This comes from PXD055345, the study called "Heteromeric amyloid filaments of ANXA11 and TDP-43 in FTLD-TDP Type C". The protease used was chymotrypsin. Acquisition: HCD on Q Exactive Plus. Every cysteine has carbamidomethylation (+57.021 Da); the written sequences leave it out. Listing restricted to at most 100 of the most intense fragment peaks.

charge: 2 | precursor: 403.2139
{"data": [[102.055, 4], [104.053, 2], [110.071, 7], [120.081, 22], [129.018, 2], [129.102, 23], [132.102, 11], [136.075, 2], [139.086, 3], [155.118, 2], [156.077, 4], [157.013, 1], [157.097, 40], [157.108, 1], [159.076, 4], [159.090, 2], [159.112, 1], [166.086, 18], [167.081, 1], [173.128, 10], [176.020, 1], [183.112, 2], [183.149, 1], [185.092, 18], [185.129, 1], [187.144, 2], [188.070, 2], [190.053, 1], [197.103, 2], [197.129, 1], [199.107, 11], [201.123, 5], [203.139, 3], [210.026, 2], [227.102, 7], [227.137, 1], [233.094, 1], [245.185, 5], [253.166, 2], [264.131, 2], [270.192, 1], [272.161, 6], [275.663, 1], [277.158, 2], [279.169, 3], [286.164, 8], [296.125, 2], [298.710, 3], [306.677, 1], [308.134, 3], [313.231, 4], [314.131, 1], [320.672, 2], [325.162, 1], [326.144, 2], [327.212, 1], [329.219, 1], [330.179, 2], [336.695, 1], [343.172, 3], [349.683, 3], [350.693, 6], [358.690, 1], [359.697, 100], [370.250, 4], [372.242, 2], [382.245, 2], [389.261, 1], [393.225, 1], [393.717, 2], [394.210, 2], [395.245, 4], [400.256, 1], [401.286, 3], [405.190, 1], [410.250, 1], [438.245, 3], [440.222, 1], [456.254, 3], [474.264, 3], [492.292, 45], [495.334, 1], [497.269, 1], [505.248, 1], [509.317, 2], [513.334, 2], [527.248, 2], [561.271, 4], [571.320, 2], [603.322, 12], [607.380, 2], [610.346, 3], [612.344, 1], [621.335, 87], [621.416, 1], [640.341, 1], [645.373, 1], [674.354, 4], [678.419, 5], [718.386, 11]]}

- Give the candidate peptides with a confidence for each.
  SPEGRLF (0.99)

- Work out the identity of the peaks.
  y1 (166.086), y2 (279.169), y4 (492.292), y5 (621.335), y6 (718.386), y6 2+ (359.697), b2 (185.092), b3 (314.131), b5 2+ (264.131), b6 (640.341), b6 2+ (320.672), y5-H2O (603.322), y6-H2O 2+ (350.693), b2-H2O (167.081), b3-H2O (296.125), a2 (157.097), a6 (612.344), parent-H2O 2+ (394.210), int(PE-CO) (199.107), int(PE) (227.102), int(RL) (270.192), int(EGR-H2O) (325.162), int(GRL) (327.212), int(EGR) (343.172), int(PEGR) (440.222), int(EGRL) (456.254), immonium E (102.055), immonium F (120.081)

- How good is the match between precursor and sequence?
  Since the calculated m/z is 403.2138, the error works out to +0.3 ppm.